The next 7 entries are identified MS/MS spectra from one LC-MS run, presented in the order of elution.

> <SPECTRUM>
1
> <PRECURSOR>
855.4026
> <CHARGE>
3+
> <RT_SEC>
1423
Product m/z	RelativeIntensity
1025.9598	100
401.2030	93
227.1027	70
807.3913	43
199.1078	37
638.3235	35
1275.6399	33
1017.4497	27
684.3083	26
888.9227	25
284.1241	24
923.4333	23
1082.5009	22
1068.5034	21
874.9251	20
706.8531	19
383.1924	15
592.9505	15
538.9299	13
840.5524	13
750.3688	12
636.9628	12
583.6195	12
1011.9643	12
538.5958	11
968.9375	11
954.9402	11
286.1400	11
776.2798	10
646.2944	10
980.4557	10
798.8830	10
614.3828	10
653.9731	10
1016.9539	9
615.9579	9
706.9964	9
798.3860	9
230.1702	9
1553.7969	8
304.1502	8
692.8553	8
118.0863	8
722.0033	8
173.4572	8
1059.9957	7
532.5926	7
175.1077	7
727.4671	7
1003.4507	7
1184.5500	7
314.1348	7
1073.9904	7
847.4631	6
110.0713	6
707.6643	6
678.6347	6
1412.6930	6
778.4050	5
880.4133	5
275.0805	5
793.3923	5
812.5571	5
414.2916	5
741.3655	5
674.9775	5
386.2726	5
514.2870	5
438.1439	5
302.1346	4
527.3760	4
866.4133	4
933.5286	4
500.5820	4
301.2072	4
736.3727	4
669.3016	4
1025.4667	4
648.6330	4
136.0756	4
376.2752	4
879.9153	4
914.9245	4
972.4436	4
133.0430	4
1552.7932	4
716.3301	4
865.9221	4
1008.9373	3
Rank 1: [+229.1629]-RVELIC[+57.0215]C[+57.0215]DHSNYC[+57.0215]NLPEGV (confidence 0.99)
Labelled peaks:
- 110.0713: immonium H
- 118.0863: y1
- 133.0430: immonium C(cam)
- 136.0756: immonium Y
- 175.1077: y2
- 199.1078: internal-PE-CO
- 227.1027: internal-PE
- 230.1702: cleaved tag
- 275.0805: internal-C[+57.0215]N
- 284.1241: internal-PEG
- 286.1400: y3-H2O
- 304.1502: y3
- 383.1924: y4-H2O
- 386.2726: b1
- 401.2030: y4
- 438.1439: internal-NYC[+57.0215]
- 514.2870: y5
- 614.3828: b3
- 638.3235: b8^2
- 706.8531: b9^2
- 727.4671: b4
- 741.3655: b10-H2O^2
- 750.3688: b10^2
- 798.3860: b11-H2O^2
- 798.8830: b11-NH3^2
- 807.3913: b11^2
- 812.5571: a5
- 840.5524: b5
- 879.9153: b12-H2O^2
- 880.4133: b12-NH3^2
- 888.9227: b12^2
- 968.9375: b13^2
- 1016.9539: b14-H2O^2
- 1017.4497: b14-NH3^2
- 1025.9598: b14^2
- 1073.9904: b15-NH3^2
- 1082.5009: b15^2
- 1275.6399: b8
- 1412.6930: b9
Looks chimeric with: [+229.1629]-ALLGYADNQC[+57.0215]K[+229.1629] (2+, m/z 855.97): y1 376.2752, b2 414.2916, b3 527.3760, y4 778.4050, b7 933.5286, y8 1184.5500

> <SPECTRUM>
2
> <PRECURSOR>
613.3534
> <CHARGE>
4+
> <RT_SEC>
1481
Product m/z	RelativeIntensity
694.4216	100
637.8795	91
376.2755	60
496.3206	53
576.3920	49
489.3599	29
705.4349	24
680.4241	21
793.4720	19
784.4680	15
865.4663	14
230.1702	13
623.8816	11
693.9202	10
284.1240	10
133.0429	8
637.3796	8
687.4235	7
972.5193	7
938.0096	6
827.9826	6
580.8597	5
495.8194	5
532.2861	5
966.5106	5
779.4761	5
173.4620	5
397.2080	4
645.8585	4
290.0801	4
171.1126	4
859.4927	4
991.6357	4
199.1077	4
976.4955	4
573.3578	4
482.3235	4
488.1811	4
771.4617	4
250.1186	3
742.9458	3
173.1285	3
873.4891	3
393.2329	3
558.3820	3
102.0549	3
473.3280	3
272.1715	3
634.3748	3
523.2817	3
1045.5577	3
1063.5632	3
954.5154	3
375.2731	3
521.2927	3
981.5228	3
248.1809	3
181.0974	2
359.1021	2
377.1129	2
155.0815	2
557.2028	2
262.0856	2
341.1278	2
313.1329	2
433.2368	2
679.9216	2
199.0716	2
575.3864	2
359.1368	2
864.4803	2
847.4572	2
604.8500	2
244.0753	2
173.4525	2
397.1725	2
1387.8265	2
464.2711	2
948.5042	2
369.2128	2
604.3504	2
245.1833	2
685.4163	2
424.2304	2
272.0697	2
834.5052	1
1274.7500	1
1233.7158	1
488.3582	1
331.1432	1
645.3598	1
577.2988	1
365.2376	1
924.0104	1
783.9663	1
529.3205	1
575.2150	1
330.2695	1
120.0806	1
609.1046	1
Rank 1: [+229.1629]-YAGLK[+229.1629]PGELPTC[+57.0215]ESLK[+229.1629] (confidence 0.99)
Labelled peaks:
- 102.0549: immonium E
- 133.0429: immonium C(cam)
- 155.0815: internal-PG
- 171.1126: internal-GL
- 181.0974: internal-PT-H2O
- 199.1077: internal-PT
- 230.1702: cleaved tag
- 244.0753: internal-TC[+57.0215]-H2O
- 245.1833: y2^2
- 262.0856: internal-TC[+57.0215]
- 272.0697: internal-C[+57.0215]E-H2O
- 284.1240: internal-PGE
- 290.0801: internal-C[+57.0215]E
- 341.1278: internal-PTC[+57.0215]-H2O
- 359.1021: internal-C[+57.0215]ES-H2O
- 359.1368: internal-PTC[+57.0215]
- 365.2376: a1
- 376.2755: y1
- 377.1129: internal-C[+57.0215]ES
- 393.2329: b1
- 397.2080: internal-PGEL
- 424.2304: y5-H2O^2
- 433.2368: y5^2
- 464.2711: b2
- 488.1811: internal-PTC[+57.0215]E
- 489.3599: y2
- 496.3206: b5^2
- 521.2927: b3
- 523.2817: y7-H2O^2
- 532.2861: y7^2
- 558.3820: y3-H2O
- 573.3578: b7^2
- 575.2150: internal-PTC[+57.0215]ES
- 576.3920: y3
- 634.3748: b4
- 637.8795: b8^2
- 685.4163: b9-H2O^2
- 687.4235: y4-H2O
- 694.4216: b9^2
- 705.4349: y4
- 742.9458: b10^2
- 784.4680: b11-H2O^2
- 793.4720: b11^2
- 847.4572: y5-H2O
- 864.4803: b12-H2O^2
- 865.4663: y5
- 873.4891: b12^2
- 938.0096: b13^2
- 948.5042: y6-H2O
- 966.5106: y6
- 972.5193: b14-H2O^2
- 981.5228: b14^2
- 991.6357: b5
- 1045.5577: y7-H2O
- 1063.5632: y7
- 1274.7500: b8
- 1387.8265: b9

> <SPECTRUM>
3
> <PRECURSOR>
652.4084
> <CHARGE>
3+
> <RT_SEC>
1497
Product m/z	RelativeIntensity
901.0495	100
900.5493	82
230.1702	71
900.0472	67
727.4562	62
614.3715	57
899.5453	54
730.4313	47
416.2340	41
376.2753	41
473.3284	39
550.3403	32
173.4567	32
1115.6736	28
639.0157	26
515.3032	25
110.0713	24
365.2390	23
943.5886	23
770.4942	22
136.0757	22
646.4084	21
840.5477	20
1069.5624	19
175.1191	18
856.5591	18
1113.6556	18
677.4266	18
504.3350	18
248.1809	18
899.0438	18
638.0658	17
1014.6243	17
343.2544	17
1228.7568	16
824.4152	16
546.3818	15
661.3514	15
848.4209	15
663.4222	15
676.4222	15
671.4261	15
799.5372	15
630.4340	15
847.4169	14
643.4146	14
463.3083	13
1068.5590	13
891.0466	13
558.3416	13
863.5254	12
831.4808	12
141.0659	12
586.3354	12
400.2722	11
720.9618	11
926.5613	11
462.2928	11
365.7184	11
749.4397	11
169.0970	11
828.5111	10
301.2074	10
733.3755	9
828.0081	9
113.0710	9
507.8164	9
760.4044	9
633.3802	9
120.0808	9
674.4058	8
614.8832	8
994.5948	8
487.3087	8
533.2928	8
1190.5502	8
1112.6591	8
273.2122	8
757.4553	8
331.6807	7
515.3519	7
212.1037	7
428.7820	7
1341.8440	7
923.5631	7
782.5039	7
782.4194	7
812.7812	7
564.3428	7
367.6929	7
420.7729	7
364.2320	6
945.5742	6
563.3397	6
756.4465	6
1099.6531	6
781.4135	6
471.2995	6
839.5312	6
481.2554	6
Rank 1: [+229.1629]-ADVVLLTASGPAVK[+229.1629]R (confidence 0.99)
Labelled peaks:
- 175.1191: y1
- 230.1702: cleaved tag
- 273.2122: a1
- 301.2074: b1
- 400.2722: y5^2
- 416.2340: b2
- 428.7820: y6^2
- 487.3087: a3
- 507.8164: y8^2
- 515.3032: b3
- 515.3519: y2-NH3
- 558.3416: y9^2
- 614.3715: b4
- 614.8832: y10^2
- 646.4084: p-H2O^3
- 671.4261: y11^2
- 720.9618: y12^2
- 727.4562: b5
- 770.4942: y13^2
- 782.5039: y5-NH3
- 799.5372: y5
- 828.0081: y14^2
- 828.5111: y14^2 13C
- 839.5312: y6-NH3
- 840.5477: b6
- 856.5591: y6
- 891.0466: b14^2
- 926.5613: y7-NH3
- 943.5886: y7
- 1014.6243: y8
- 1099.6531: b9
- 1115.6736: y9
- 1228.7568: y10
- 1341.8440: y11
Looks chimeric with: [+229.1629]-QDLM[+15.9949]NIAGTTLSSK[+229.1629] (3+, m/z 651.70): y1 376.2753, y2 463.3083, y3 550.3403, y4 663.4222, b4 733.3755, b5 847.4169

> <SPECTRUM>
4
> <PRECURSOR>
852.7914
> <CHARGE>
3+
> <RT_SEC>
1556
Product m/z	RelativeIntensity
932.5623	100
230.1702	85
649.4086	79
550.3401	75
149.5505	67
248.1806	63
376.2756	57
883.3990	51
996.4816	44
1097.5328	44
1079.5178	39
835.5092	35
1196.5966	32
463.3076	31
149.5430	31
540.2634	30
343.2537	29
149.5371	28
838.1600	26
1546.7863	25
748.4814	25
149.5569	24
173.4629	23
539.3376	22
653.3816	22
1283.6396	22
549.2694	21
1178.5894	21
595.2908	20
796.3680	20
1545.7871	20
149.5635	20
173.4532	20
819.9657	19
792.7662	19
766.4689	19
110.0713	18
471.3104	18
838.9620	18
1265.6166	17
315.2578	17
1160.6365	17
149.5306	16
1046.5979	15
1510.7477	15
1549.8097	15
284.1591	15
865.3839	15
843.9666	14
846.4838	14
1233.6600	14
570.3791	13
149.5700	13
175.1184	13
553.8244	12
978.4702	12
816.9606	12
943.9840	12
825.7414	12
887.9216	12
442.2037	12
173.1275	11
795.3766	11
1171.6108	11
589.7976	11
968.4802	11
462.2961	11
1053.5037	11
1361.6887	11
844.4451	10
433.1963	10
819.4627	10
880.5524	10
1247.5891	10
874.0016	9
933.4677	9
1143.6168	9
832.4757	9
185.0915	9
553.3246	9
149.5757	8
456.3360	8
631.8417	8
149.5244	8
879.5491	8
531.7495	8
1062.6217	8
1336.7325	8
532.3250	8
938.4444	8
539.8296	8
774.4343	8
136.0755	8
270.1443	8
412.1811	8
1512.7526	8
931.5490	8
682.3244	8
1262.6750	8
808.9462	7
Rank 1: [+229.1629]-SYDSNSLTVSLNNPSVVSSK[+229.1629] (confidence 0.99)
Labelled peaks:
- 136.0755: immonium Y
- 185.0915: internal-PS
- 230.1702: cleaved tag
- 284.1591: internal-PSV
- 376.2756: y1
- 463.3076: y2
- 532.3250: y3-H2O
- 550.3401: y3
- 595.2908: b3
- 649.4086: y4
- 682.3244: b4
- 748.4814: y5
- 796.3680: b5
- 835.5092: y6
- 865.3839: b6-H2O
- 883.3990: b6
- 932.5623: y7
- 978.4702: b7-H2O
- 996.4816: b7
- 1046.5979: y8
- 1079.5178: b8-H2O
- 1097.5328: b8
- 1143.6168: y9-NH3
- 1160.6365: y9
- 1178.5894: b9-H2O
- 1196.5966: b9
- 1265.6166: b10-H2O
- 1283.6396: b10
- 1510.7477: b12

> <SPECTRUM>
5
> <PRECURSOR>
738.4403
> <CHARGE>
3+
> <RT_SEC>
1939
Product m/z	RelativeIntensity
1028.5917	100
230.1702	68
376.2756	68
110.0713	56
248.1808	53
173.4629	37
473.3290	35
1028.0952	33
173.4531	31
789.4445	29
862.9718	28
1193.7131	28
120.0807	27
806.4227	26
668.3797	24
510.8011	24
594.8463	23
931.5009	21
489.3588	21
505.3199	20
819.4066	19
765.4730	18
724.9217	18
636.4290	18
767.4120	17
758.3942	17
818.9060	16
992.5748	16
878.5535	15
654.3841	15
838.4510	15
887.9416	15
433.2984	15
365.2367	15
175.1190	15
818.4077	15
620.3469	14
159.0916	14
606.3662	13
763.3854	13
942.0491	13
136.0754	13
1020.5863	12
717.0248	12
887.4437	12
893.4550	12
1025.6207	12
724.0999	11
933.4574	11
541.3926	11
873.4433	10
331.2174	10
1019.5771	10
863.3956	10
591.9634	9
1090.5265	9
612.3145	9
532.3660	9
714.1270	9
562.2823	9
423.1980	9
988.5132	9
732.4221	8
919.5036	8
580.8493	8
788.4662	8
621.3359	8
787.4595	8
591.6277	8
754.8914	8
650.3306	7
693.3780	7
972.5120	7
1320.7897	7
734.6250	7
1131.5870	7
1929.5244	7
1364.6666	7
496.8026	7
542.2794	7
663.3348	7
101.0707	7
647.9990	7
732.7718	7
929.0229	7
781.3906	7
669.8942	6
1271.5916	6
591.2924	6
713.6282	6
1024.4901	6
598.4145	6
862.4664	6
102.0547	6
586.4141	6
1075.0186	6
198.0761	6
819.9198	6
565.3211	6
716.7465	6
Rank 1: [+229.1629]-TC[+57.0215]ATK[+229.1629]PAFLEFLK[+229.1629] (confidence 0.99)
Labelled peaks:
- 102.0547: immonium E
- 120.0807: immonium F
- 230.1702: cleaved tag
- 331.2174: b1
- 376.2756: y1
- 489.3588: y2
- 510.8011: b5^2
- 562.2823: b3
- 594.8463: b7^2
- 636.4290: y3
- 663.3348: b4
- 668.3797: b8^2
- 724.9217: b9^2
- 732.4221: p-H2O^3
- 732.7718: p-NH3^3
- 765.4730: y4
- 789.4445: b10^2
- 862.9718: b11^2
- 878.5535: y5
- 919.5036: b12^2
- 942.0491: y12^2
- 1020.5863: b5
- 1025.6207: y6
- 1193.7131: y8

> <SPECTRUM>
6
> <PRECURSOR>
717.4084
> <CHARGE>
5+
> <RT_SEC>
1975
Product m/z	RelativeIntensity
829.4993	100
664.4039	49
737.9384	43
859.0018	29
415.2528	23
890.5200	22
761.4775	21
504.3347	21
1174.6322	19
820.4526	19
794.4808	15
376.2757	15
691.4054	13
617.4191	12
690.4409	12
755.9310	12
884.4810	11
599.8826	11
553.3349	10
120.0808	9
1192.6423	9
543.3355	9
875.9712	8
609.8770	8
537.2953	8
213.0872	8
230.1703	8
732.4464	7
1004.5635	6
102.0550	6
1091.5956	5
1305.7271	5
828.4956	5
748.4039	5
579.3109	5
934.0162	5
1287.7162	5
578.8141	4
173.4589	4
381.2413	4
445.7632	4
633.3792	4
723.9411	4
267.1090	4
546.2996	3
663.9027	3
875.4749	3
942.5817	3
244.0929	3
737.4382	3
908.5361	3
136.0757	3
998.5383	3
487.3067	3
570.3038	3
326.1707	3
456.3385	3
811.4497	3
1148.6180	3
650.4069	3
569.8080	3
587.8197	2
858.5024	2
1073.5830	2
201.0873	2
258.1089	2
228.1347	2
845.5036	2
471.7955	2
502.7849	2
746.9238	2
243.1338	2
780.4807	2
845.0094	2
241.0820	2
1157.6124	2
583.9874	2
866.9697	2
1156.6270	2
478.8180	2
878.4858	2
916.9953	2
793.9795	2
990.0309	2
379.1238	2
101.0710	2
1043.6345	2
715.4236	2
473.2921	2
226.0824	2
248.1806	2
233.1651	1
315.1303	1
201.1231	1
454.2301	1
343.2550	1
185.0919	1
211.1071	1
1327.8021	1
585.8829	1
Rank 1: [+229.1629]-K[+229.1629]LQQELEFLEVQEEYIK[+229.1629]DEQK[+229.1629] (confidence 0.98)
Labelled peaks:
- 101.0710: immonium Q
- 102.0550: immonium E
- 120.0808: immonium F
- 136.0757: immonium Y
- 228.1347: internal-VQ
- 230.1703: cleaved tag
- 243.1338: internal-EL
- 258.1089: internal-QE
- 376.2757: y1
- 473.2921: internal-K[+229.1629]D
- 478.8180: b4^2
- 487.3067: y2-NH3
- 504.3347: y2
- 543.3355: b5^2
- 553.3349: y5^2
- 599.8826: b6^2
- 609.8770: y6^2
- 633.3792: y3
- 664.4039: b7^2
- 691.4054: y7^2
- 715.4236: internal-IK[+229.1629]DE
- 737.9384: b8^2
- 746.9238: y8-H2O^2
- 748.4039: y4
- 755.9310: y8^2
- 794.4808: b9^2
- 811.4497: y9-H2O^2
- 820.4526: y9^2
- 859.0018: b10^2
- 875.4749: y10-H2O^2
- 875.9712: y10-NH3^2
- 884.4810: y10^2
- 908.5361: b11^2
- 934.0162: y11^2
- 990.0309: y12-NH3^2
- 998.5383: y12^2
- 1174.6322: b15-NH3^2
- 1327.8021: b7

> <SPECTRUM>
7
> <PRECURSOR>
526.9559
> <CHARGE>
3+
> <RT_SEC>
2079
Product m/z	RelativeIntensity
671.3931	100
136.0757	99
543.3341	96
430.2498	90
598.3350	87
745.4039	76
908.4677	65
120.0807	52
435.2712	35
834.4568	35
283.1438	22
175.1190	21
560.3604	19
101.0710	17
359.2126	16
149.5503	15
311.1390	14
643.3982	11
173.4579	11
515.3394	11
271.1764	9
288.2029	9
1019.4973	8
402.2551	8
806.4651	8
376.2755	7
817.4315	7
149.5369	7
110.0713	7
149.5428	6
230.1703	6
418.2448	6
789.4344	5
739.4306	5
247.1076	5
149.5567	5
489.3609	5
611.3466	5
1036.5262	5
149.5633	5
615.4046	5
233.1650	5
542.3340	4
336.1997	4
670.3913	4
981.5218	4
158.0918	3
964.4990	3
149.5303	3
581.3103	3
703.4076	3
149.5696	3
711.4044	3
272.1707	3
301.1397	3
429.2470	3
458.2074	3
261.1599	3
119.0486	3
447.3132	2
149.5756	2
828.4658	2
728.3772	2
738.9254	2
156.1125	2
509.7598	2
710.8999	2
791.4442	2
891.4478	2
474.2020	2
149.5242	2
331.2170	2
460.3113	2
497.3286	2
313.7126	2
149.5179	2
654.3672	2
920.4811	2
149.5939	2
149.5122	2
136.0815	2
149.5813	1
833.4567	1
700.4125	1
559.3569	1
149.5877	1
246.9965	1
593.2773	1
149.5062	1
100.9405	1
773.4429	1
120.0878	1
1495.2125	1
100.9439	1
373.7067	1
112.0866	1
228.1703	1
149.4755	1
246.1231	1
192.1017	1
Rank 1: [+229.1629]-EALQYFYFLR (confidence 0.99)
Labelled peaks:
- 101.0710: immonium Q
- 112.0866: immonium R-NH3
- 120.0807: immonium F
- 136.0757: immonium Y
- 158.0918: y1-NH3
- 175.1190: y1
- 230.1703: cleaved tag
- 233.1650: internal-FL-CO
- 261.1599: internal-FL
- 271.1764: y2-NH3
- 283.1438: internal-YF-CO
- 288.2029: y2
- 311.1390: internal-YF
- 331.2170: a1
- 359.2126: b1
- 402.2551: a2
- 418.2448: y3-NH3
- 430.2498: b2
- 435.2712: y3
- 458.2074: internal-FYF
- 474.2020: internal-YFY
- 515.3394: a3
- 543.3341: b3
- 581.3103: y4-NH3
- 598.3350: y4
- 643.3982: a4
- 654.3672: b4-NH3
- 671.3931: b4
- 728.3772: y5-NH3
- 745.4039: y5
- 806.4651: a5
- 817.4315: b5-NH3
- 834.4568: b5
- 891.4478: y6-NH3
- 908.4677: y6
- 964.4990: b6-NH3
- 981.5218: b6
- 1019.4973: y7-NH3
- 1036.5262: y7

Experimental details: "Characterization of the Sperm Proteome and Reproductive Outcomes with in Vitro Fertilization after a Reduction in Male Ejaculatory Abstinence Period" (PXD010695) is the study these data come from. Sample species: Homo sapiens. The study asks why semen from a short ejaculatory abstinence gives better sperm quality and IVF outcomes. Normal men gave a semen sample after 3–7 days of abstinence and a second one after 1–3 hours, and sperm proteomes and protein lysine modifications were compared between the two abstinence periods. The sample was digested using trypsin. Fragmentation: HCD; instrument: Orbitrap Fusion.